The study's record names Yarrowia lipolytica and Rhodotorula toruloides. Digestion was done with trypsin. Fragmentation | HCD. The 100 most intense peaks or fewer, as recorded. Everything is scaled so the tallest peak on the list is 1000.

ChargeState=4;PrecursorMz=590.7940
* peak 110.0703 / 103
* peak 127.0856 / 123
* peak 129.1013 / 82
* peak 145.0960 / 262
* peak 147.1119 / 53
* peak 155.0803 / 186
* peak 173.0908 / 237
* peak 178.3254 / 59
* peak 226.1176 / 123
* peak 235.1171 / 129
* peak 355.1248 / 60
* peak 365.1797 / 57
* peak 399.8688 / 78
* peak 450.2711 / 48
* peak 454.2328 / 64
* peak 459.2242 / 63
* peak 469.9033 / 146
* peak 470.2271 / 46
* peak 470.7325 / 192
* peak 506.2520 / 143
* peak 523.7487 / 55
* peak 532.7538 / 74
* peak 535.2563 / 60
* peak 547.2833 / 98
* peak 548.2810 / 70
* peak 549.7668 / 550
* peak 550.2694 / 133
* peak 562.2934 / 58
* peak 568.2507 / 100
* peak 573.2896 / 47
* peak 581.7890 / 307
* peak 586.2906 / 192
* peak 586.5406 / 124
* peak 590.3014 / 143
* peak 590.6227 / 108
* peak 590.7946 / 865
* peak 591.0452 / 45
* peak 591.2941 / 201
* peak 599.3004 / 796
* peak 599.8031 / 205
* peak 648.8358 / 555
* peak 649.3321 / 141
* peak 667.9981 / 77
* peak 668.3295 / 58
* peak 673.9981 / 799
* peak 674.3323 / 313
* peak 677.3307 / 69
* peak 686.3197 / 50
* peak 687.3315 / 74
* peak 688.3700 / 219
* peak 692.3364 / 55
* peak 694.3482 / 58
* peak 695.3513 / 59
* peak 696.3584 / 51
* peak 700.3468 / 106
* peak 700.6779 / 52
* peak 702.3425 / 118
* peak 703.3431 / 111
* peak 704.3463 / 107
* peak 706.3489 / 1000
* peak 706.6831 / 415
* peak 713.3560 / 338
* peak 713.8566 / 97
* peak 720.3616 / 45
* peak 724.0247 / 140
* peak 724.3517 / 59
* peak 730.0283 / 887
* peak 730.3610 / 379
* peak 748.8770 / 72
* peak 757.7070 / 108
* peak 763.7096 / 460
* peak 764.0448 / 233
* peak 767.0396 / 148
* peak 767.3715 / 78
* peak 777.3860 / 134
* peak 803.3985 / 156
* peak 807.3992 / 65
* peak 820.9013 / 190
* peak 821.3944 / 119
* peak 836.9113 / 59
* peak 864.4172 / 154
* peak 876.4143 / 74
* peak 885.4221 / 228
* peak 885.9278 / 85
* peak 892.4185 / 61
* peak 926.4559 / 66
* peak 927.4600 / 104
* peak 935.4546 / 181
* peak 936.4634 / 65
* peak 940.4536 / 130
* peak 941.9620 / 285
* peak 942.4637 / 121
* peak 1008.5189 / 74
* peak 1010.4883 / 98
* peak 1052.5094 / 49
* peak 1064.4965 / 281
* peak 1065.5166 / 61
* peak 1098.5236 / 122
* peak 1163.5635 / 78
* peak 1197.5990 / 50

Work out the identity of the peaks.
{"110.0703": "Imm-H", "129.1013": "y_1-18", "145.0960": "a_2", "147.1119": "y_1", "155.0803": "b_2-18", "173.0908": "b_2", "226.1176": "b_3-18", "235.1171": "PH internal", "399.8688": "y_11^3", "459.2242": "b_10-18^2", "470.7325": "y_8^2", "506.2520": "y_9^2", "523.7487": "b_11-18^2", "532.7538": "b_11^2", "549.7668": "y_10^2", "550.2694": "y_10^2 isotope", "573.2896": "b_12-18^2", "586.2906": "precursor-18^4", "586.5406": "precursor-17^4", "590.7946": "precursor^4", "591.0452": "precursor^4 isotope", "599.3004": "y_11^2", "599.8031": "y_11^2 isotope", "648.8358": "y_12^2", "649.3321": "y_12^2 isotope", "673.9981": "y_19^3", "674.3323": "y_19^3 isotope", "688.3700": "y_6", "700.3468": "b_21^3", "700.6779": "b_21^3 isotope", "706.3489": "y_20^3", "706.6831": "y_20^3 isotope", "713.3560": "y_13^2", "713.8566": "y_13^2 isotope", "720.3616": "b_7", "730.0283": "y_21^3", "730.3610": "y_21^3 isotope", "748.8770": "y_14^2", "763.7096": "y_22^3", "764.0448": "y_22^3 isotope", "777.3860": "y_15^2", "803.3985": "y_7", "807.3992": "b_8", "820.9013": "y_16^2", "864.4172": "b_9", "876.4143": "y_17-18^2", "885.4221": "y_17^2", "885.9278": "y_17^2 isotope", "935.4546": "b_10", "936.4634": "b_10 isotope", "940.4536": "y_8", "941.9620": "y_18^2", "942.4637": "y_18^2 isotope", "1010.4883": "y_19^2", "1064.4965": "b_11", "1098.5236": "y_10", "1163.5635": "b_12", "1197.5990": "y_11"}

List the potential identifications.
- ATAPHLESGAEVVSAHDGVNRDK (prob. 99%)

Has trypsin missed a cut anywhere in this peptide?
The missed-cleavage count is 1, with no cut after R21.

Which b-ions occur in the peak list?
b2, b7, b8, b9, b10, b11, b12 and b21.

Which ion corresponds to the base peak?
Assignment for m/z 706.3489: y_20^3, i.e. the last 20 residues (PHLESGAEVVSAHDGVNRDK), charge 3+.